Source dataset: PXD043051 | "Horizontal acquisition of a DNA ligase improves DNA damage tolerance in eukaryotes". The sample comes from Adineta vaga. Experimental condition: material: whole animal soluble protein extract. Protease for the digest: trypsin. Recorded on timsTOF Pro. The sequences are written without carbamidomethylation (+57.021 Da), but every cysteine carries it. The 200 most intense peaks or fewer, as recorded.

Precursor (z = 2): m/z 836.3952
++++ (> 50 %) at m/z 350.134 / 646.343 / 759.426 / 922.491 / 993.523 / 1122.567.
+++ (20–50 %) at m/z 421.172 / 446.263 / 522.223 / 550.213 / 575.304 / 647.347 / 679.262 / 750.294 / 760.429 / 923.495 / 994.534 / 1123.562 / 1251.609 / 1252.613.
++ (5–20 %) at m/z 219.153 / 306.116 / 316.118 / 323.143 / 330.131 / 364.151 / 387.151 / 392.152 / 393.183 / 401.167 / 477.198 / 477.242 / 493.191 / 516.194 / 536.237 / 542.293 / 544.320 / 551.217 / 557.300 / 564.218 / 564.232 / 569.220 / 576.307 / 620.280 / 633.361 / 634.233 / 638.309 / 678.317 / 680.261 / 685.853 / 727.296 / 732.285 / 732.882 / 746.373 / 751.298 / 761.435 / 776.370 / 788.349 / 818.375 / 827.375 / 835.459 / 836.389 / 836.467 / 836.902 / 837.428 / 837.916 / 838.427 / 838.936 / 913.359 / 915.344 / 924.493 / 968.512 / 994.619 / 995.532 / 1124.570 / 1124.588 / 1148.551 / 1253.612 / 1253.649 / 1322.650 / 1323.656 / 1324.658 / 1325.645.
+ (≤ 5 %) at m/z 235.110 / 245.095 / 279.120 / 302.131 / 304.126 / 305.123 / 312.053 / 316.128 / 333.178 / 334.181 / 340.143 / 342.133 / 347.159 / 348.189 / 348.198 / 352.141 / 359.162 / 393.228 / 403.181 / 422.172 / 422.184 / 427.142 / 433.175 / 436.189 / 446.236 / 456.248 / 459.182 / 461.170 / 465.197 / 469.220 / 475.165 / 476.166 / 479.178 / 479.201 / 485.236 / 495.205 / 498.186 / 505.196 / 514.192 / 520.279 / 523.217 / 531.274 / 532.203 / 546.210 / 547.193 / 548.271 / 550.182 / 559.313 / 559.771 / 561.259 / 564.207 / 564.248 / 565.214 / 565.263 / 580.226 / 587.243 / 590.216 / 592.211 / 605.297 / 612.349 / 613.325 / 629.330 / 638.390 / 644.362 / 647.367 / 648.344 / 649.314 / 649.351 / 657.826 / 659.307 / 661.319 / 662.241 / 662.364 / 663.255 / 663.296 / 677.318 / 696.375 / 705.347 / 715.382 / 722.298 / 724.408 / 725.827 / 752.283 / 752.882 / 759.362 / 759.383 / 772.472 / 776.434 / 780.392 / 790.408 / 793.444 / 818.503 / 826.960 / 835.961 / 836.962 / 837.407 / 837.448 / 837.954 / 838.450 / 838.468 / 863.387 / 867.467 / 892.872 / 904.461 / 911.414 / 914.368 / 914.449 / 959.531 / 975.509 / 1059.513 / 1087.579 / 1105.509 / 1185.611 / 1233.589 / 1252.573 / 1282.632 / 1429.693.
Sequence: DAYAEEAYIAELDAK (confidence 99%)
Mass error: +5.0 ppm | Bonds covered: 10 of 14 | Order taken from the database: D1-Y3, D13-K15
Matched peaks: y(6) (646.343) | y(8) (922.491) | y(9) (993.523) | b(3) (350.134) | y(7) (759.426) | y(10) (1122.567) | y(7) iso1 (760.429) | y(6) iso1 (647.347) | y(9) iso1 (994.534) | y(5) (575.304) | b(7) (750.294) | y(8) iso1 (923.495) | b(4) (421.172) | b(6) (679.262) | y(11) iso1 (1252.613) | y(4) (446.263) | y(11) (1251.609) | b(5) (550.213) | y(10) iso1 (1123.562) | a(5) (522.223) | y(8) iso2 (924.493) | b(8) (913.359) | y(9) iso2 (995.532) | y(12) iso1 (1323.656) | y(12) (1322.650) | precursor²⁺ (836.389) | y(12) iso2 (1324.658) | y(5) iso1 (576.307) | b(7)-H2O (732.285) | int AEE (330.131) | int YAEE (493.191) | b(6) iso1 (680.261) | int YAE (364.151) | b(5) iso1 (551.217) | y(7) iso2 (761.435) | b(7) iso1 (751.298) | y(10) iso2 (1124.570) | precursor-H2O²⁺ (827.375) | int AEEA (401.167) | y(11) iso2 (1253.612) | y(5)-H2O (557.300) | int AY (235.110) | b(8) iso1 (914.368) | a(7) (722.298) | b(5)-H2O (532.203) | y(11)-H2O (1233.589) | y(9)-H2O (975.509) | y(3) (333.178) | b(4) iso1 (422.172)